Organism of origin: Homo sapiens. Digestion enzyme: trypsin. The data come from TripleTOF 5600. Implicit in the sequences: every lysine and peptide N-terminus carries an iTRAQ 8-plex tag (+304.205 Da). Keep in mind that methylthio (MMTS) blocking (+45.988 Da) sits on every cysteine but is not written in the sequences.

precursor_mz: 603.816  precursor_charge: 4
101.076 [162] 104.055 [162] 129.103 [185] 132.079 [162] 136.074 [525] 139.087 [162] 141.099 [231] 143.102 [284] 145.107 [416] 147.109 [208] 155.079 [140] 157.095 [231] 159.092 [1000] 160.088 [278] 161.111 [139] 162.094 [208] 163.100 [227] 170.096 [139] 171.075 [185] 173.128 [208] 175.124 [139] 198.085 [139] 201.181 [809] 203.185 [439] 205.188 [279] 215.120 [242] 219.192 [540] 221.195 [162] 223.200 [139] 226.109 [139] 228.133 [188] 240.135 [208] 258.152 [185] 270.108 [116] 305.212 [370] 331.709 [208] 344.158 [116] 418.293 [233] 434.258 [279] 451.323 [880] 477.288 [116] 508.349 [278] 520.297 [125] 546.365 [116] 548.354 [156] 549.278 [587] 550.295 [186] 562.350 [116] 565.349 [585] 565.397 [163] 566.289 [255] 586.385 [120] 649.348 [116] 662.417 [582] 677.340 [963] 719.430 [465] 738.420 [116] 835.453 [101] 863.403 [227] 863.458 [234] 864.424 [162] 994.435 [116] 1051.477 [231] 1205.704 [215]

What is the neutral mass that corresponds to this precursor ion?
2411.235 Da, from (m/z − 1.00728) × 4.

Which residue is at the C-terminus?
Lysine, symbol K.

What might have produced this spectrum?
EDQWMGVTVQSQGPGGK
Probability: 99%

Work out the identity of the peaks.
104.06  immonium M
159.09  immonium W
305.21  whole tag
331.71  y4 2+
344.16  int QSQ
434.26  b1
451.32  y1
508.35  y2
549.28  b2
649.35  a3
662.42  y4
677.34  b3
719.43  y5
863.40  b4
1051.48  b6

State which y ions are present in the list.
y1, y2, y4 and y5.

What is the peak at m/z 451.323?
What appears at m/z 451.323 is y1, namely the last residue (K), charge 1+.

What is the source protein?
Integrin alpha-6 (ITGA6, P23229), residues 111 to 127.

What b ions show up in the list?
b1, b2, b3, b4 and b6.